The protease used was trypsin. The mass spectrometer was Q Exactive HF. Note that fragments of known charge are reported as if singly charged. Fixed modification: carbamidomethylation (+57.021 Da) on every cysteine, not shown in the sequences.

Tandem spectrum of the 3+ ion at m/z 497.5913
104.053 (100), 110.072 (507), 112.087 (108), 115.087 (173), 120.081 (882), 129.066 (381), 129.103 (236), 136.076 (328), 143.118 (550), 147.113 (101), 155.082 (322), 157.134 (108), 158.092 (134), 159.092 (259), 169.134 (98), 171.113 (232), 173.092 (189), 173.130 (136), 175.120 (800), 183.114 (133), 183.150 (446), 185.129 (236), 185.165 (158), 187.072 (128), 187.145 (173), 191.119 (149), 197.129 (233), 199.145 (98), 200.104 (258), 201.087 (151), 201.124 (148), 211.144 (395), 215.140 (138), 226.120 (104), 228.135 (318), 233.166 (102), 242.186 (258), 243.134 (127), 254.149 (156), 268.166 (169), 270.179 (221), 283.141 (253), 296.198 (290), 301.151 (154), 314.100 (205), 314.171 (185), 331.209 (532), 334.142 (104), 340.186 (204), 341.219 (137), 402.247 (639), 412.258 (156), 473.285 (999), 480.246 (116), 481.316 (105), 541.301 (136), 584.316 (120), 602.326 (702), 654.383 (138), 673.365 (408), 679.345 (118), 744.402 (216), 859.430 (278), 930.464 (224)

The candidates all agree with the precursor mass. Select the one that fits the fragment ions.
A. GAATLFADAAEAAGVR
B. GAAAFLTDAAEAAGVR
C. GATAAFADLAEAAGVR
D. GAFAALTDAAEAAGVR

Candidate A, GAATLFADAAEAAGVR. Matches among the b and y ions: 12 for A, 10 for B, 8 for C and 9 for D.

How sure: 99%
Peak identities:
ion	m/z
imm. R-17	112.087
imm. F	120.081
b2	129.066
int. AT-18	155.082
y1-17	158.092
int. AT	173.092
y1	175.120
int. AD	187.072
int. TL-28	187.145
int. TL-18	197.129
b3	200.104
int. AE	201.087
int. TL	215.140
int. AGV	228.135
b4-18	283.141
b4	301.151
y3	331.209
int. FAD	334.142
y4	402.247
y5	473.285
y6-18	584.316
y6	602.326
y7	673.365
y8	744.402
y9	859.430
y10	930.464